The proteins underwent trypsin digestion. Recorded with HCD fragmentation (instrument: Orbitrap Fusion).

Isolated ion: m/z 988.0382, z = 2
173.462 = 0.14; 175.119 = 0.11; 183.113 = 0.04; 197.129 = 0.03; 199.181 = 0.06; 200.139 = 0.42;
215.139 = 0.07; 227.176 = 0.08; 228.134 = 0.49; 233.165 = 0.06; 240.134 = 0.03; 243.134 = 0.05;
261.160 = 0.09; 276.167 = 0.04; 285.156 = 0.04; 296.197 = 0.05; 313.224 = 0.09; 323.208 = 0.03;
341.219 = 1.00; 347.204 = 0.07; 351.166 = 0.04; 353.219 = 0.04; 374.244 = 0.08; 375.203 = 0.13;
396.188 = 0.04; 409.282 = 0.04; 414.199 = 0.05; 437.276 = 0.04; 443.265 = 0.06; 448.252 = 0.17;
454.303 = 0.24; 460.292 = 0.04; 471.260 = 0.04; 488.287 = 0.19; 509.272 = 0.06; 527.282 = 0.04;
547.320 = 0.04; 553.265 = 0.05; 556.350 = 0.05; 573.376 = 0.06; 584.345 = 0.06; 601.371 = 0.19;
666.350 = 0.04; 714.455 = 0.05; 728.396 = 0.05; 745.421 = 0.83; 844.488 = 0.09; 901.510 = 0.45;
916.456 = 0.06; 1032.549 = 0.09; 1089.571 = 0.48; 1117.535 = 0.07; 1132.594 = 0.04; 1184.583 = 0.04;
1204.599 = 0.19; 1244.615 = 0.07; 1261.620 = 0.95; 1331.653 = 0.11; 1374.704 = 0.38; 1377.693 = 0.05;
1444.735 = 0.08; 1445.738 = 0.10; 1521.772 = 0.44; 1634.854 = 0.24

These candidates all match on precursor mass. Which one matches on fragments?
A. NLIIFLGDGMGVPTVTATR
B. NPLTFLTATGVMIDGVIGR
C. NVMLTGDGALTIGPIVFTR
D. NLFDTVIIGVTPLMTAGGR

The peptide is NLIIFLGDGMGVPTVTATR (A).

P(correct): 99%
Fragment annotation:
341.219  b3
1261.620  y13
745.421  y7
228.134  b2
1089.571  y11
901.510  y9
1521.772  y15
200.139  a2
1374.704  y14
454.303  b4
1634.854  y16
1204.599  y12
601.371  b5
448.252  y4
175.119  y1
1032.549  y10
844.488  y8
261.160  internal IF
313.224  a3
227.176  internal LI
374.244  internal IIF
347.204  y3
584.345  b5-NH3
233.165  internal IF-CO
573.376  a5
199.181  internal LI-CO
728.396  y7-NH3
714.455  b6
276.167  y2
437.276  b4-NH3
547.320  y5
197.129  internal VP
323.208  b3-H2O